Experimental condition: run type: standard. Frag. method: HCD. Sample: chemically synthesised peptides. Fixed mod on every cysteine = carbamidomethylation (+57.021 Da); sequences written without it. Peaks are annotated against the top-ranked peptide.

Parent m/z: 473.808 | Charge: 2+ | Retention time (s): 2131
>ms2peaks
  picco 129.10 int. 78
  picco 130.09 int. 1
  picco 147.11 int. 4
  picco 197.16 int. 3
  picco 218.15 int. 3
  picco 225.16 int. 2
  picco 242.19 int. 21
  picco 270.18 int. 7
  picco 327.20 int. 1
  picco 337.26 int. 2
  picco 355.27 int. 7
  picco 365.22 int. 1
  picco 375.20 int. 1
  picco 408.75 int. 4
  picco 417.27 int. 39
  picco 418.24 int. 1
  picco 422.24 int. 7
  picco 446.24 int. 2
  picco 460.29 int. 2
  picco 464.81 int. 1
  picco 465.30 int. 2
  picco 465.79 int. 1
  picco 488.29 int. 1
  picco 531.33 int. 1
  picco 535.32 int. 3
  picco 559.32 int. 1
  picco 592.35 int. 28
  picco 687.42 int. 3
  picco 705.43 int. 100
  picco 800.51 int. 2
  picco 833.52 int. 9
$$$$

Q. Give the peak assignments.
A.
- 129.10: y1-H2O
- 130.09: y1-NH3
- 147.11: y1
- 218.15: y2
- 225.16: b2-NH3
- 242.19: b2
- 337.26: b3-H2O
- 355.27: b3
- 365.22: y3
- 375.20: internal GIGF
- 408.75: y8-NH3²⁺
- 417.27: y8²⁺
- 422.24: y4
- 464.81: precursor-H2O²⁺
- 465.30: precursor-NH3²⁺
- 535.32: y5
- 592.35: y6
- 705.43: y7
- 800.51: b8
- 833.52: y8

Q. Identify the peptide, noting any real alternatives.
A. {"IKLGIGFAK": "99%"}